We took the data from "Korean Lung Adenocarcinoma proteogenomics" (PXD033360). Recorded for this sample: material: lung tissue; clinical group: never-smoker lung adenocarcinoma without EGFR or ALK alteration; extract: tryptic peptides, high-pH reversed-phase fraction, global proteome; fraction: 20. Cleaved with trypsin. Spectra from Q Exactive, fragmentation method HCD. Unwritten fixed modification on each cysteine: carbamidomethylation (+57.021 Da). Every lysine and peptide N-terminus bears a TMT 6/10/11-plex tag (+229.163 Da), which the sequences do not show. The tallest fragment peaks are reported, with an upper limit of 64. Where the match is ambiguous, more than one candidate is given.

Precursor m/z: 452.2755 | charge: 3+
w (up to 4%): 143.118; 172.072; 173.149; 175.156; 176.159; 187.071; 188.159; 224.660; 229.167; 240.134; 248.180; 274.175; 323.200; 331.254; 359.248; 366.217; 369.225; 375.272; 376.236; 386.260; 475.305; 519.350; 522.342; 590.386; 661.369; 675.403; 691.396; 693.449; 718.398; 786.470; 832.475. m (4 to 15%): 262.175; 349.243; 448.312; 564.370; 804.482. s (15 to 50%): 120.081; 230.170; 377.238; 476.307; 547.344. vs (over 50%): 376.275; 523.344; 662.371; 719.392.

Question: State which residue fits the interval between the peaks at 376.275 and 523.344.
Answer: Gap of 147.069 observed, consistent with residue mass 147.068 for phenylalanine (F).

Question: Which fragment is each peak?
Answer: 523.34 [y2+], 376.28 [y1+], 719.39 [b5+], 662.37 [b4+], 120.08 [immonium F], 476.31 [b2+], 377.24 [b1+], 230.17 [cleaved tag], 547.34 [b3+], 349.24 [a1+], 448.31 [a2+], 804.48 [a6+], 262.18 [y2++], 187.07 [int(AD)], 832.48 [b6+], 519.35 [a3+], 691.40 [a5+], 359.25 [y1-NH3+], 693.45 [y4+]

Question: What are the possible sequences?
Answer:
* FVADGIFK: 99%

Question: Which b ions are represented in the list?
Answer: b1, b2, b3, b4, b5 and b6.

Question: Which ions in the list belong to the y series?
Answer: y1, y2 and y4.

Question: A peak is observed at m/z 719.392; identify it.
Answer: For m/z 719.392, the assignment is b5+: the first 5 residues (FVADG), charge 1+.

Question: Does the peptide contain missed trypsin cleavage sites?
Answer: No.